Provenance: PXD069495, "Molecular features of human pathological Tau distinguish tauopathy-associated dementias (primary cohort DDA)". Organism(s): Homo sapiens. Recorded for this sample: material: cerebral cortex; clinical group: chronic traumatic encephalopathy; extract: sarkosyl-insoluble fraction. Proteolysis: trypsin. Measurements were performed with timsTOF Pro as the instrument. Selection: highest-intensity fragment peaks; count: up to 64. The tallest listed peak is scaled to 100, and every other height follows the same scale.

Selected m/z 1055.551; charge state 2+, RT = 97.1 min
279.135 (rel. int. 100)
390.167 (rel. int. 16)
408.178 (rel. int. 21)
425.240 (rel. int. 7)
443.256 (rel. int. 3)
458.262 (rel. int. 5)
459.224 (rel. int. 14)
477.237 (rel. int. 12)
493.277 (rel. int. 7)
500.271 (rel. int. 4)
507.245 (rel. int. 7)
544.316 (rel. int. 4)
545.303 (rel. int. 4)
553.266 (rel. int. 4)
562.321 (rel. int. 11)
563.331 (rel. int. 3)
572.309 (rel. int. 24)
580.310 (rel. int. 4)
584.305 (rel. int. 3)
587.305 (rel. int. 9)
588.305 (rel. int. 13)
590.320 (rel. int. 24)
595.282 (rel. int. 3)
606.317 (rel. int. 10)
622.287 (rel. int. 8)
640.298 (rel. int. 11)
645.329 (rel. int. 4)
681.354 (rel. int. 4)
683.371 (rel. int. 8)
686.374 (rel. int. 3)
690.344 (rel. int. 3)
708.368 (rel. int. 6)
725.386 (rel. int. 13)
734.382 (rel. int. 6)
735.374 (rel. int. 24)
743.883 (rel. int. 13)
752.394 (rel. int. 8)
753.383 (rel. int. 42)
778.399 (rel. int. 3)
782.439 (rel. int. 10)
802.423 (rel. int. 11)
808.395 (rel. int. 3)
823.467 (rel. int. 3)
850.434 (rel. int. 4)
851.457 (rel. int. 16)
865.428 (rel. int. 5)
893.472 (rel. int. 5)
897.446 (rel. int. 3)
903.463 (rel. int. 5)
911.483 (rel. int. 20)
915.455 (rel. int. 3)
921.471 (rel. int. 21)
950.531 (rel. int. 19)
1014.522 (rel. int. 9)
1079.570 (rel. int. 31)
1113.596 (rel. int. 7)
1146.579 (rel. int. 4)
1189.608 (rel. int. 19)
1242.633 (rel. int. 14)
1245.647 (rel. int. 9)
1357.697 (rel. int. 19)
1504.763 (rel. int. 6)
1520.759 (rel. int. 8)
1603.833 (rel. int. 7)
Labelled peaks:
* 458.262 = y4-NH3
* 572.309 = y5-H2O
* 590.320 = y5
* 752.394 = b15-NH3++
* 802.423 = b7
* 865.428 = y8
* 903.463 = b8
* 1146.579 = b11
* 1189.608 = y12-H2O
* 1245.647 = b12
* 1520.759 = b15
Peptide call: [+42.0106]-KSC[+71.0371]AVSLTTAAVAFGDEAKK
Probability: 85%
Other possibilities: K[+42.0106]SC[+71.0371]AVSLTTAAVAFGDEAKK (prob. 5%)
The fragments leave the site open.
Mods: acetylation on the N-terminus and propionamide on C3
Formula: C91H152N24O31S
Monoisotopic mass: 2109.0776 Da
Matched intensity: 17%
Backbone bonds with an ion: 5 of 19
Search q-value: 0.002
Protein: Histone demethylase UTY (UTY, O14607)
Neutral mass: 2109.087 Da
Residues the ladder does not order: K1-L7, T9-A11, A13-G15, D16-K20